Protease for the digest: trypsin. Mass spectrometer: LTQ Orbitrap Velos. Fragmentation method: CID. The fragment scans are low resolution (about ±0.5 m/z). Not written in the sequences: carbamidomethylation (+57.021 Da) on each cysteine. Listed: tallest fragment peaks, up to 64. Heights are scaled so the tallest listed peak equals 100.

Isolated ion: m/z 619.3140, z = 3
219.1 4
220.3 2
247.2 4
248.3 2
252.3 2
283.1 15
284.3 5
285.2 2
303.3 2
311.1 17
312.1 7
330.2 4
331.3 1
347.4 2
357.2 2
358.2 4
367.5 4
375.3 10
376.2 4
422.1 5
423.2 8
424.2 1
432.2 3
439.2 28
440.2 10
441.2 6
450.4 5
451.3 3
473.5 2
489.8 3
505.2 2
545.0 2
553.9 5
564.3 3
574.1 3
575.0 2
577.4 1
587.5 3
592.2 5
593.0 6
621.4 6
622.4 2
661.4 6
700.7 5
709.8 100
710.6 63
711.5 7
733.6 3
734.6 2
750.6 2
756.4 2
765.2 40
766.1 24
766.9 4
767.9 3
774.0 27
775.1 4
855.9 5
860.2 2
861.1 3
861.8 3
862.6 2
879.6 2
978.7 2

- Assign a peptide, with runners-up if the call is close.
  M[+15.9949]YQPLTEDEIGLFKR
How sure: 99%

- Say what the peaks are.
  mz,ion
450.4,y3+
733.6,y6+
709.8,y12++
311.1,b2+
439.2,b3+
283.1,a2+
440.2,b3+ isotope

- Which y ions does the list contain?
  y3, y6 and y12.

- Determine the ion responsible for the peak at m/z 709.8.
  m/z 709.8 corresponds to y12++, i.e. the last 12 residues (PLTEDEIGLFKR), charge 2+.